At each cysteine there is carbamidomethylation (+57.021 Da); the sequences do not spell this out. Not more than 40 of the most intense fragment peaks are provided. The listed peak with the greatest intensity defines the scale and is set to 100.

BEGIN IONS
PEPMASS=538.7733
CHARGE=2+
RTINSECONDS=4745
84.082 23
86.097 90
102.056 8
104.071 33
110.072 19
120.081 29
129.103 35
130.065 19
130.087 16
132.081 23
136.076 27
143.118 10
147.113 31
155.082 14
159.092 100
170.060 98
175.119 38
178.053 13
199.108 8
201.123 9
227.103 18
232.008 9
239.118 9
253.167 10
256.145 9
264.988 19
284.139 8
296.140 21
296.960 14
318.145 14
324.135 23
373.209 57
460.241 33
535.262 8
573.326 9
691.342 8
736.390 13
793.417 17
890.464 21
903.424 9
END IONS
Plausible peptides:
  WPGYLSPEK	fairly high
Elemental formula: C52H73N11O14 | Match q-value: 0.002 | Measured neutral mass: 1075.532 Da
Peak identities: 147.11 -> y1 +K, 373.21 -> y3 +PE, 460.24 -> y4 +S, 573.33 -> y5 +L, 736.39 -> y6 +Y, 793.42 -> y7 +G, 890.46 -> y8 +P, 284.14 -> b2 +WP, 129.10 -> y1-H2O, 130.09 -> y1-NH3, 256.15 -> a2, 155.08 -> int. PG, 199.11 -> int. PE-CO, 201.12 -> int. LS, 227.10 -> int. PE, 318.15 -> int. PGY, 84.08 -> imm K-NH3, 86.10 -> imm L/I, 102.06 -> imm E, 136.08 -> imm Y, 159.09 -> imm W

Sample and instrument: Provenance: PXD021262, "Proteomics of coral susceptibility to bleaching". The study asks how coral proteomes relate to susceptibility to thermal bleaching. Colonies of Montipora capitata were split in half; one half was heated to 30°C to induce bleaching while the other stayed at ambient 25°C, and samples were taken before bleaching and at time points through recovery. Conditions of this sample: organism: Montipora capitata; material: coral tissue and skeletal matrix. For digestion, trypsin was used. These are HCD spectra acquired on Q Exactive.